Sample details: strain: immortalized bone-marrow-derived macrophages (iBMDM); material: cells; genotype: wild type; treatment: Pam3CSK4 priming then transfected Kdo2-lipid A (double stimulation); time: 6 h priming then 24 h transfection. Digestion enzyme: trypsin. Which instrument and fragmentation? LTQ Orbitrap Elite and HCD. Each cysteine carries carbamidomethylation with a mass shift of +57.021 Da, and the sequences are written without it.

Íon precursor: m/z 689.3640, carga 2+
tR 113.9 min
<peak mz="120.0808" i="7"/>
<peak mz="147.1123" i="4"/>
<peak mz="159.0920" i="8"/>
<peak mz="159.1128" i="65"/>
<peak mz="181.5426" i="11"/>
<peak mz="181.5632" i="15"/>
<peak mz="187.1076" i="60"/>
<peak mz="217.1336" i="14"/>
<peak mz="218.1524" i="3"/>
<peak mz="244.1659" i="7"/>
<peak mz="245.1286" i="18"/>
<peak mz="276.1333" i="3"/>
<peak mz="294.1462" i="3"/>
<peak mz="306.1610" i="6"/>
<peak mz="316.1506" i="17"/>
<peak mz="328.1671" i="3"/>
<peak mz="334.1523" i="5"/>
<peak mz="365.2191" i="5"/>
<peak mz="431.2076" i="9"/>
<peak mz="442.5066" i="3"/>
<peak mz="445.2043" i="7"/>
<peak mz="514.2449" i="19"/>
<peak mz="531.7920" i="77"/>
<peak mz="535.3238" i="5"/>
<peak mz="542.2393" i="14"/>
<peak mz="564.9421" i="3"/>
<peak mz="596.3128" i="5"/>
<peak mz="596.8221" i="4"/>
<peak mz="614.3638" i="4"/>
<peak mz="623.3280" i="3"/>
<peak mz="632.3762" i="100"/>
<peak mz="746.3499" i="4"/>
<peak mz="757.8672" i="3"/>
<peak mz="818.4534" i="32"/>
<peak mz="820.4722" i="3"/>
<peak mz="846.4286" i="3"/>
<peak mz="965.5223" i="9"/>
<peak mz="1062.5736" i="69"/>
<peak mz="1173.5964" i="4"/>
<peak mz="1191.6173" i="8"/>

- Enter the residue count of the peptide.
  Peptide length = 12 residues.

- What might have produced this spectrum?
  SVEPFWPGLFAK, probability 0.99

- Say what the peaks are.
  F immonium 120.08, y(1) 147.11, W immonium 159.09, a(2) 159.11, b(2) 187.11, int. PF-CO 217.13, y(2) 218.15, int. PF 245.13, int. FW-CO 306.16, b(3) 316.15, int. FW 334.15, y(3) 365.22, int. PFW 431.21, y(9)^2+ 531.79, y(5) 535.32, y(10)^2+ 596.31, y(6) 632.38, b(6) 746.35, y(7) 818.45, y(8) 965.52, y(9) 1062.57, y(10) 1191.62

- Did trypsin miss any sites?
  None were missed.